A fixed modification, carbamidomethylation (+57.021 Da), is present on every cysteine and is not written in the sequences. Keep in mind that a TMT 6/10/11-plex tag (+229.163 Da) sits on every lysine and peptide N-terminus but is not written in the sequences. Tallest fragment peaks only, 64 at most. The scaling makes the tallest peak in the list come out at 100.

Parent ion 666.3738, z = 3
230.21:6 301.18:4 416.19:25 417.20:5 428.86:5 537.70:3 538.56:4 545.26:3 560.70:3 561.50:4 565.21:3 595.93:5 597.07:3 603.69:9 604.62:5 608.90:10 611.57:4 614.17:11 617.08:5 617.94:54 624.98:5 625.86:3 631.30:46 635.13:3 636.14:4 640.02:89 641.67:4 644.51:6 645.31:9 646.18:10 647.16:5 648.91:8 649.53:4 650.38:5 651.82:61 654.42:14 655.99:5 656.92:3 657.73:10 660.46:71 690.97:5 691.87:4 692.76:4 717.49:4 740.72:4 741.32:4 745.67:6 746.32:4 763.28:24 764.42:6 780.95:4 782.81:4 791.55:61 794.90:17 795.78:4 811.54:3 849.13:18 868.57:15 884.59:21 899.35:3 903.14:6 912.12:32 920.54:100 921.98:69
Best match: ADTTTGTKPTGVFSR (prob. 99%)
Formula: C81[13C]8H147N21[15N]2O28
Bond coverage: 8 of 14
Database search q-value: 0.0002
Peak labels:
y5 565.21
y7 763.28
y10(2+) 640.02
y13(2+) 791.55
y14(2+) 849.13
b1 301.18
b2 416.19
b8(2+) 617.94
b12(2+) 794.90
b13(2+) 868.57
b14(2+) 912.12
b8-18(2+) 608.90
b9-17(2+) or b9-18(2+) 657.73
prec-18(3+) 660.46
b2+i 417.20
y7+i 764.42

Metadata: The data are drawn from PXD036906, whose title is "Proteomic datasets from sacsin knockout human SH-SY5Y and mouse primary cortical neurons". The sample analysed here came from Mus musculus. Proteins were proteolysed with trypsin. How were the ions fragmented? By CID. MS2 resolution: low (0.5 m/z tolerance).